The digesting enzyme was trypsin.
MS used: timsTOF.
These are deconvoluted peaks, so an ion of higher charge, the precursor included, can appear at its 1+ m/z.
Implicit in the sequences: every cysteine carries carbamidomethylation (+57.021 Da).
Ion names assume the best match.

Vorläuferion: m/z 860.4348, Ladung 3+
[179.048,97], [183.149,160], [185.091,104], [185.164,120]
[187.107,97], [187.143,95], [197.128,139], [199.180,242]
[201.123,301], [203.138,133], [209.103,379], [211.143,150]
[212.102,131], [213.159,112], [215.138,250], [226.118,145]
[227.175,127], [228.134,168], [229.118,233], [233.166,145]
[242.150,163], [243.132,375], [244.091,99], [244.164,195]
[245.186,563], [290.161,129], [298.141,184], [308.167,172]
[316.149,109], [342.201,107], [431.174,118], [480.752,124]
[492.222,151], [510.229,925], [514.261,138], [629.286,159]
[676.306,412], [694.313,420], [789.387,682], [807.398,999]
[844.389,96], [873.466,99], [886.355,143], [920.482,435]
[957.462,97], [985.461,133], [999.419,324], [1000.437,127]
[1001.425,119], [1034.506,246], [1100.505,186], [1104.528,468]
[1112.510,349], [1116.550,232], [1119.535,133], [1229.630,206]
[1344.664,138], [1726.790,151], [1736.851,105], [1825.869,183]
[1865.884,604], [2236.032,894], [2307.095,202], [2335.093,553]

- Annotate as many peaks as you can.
  185.091 = int PS, 185.164 = int VL-CO, 187.107 = int VS, 201.123 = int SI, 209.103 = b2, 213.159 = int VL, 227.175 = y2-H2O, 228.134 = int LN, 229.118 = int LD, 244.091 = int NE, 245.186 = y2, 290.161 = b3-H2O, 298.141 = int LDS-H2O, 308.167 = b3, 316.149 = int LDS, 342.201 = int ILD, 431.174 = int DSLD, 492.222 = b5-H2O, 510.229 = b5, 514.261 = int EREV, 676.306 = b7-H2O, 694.313 = b7, 789.387 = b15^2+, 807.398 = b8, 873.466 = y7, 920.482 = b9, 1104.528 = b11-H2O, 1116.550 = y9, 1229.630 = y10, 1344.664 = y11, 2236.032 = b20, 2307.095 = a21, 2335.093 = b21

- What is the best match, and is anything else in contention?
  1. HAVSDPSILDSLDLNEDEREVLI [0.99]

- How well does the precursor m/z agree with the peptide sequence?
  +2.5 ppm, based on a calculated m/z of 860.4327.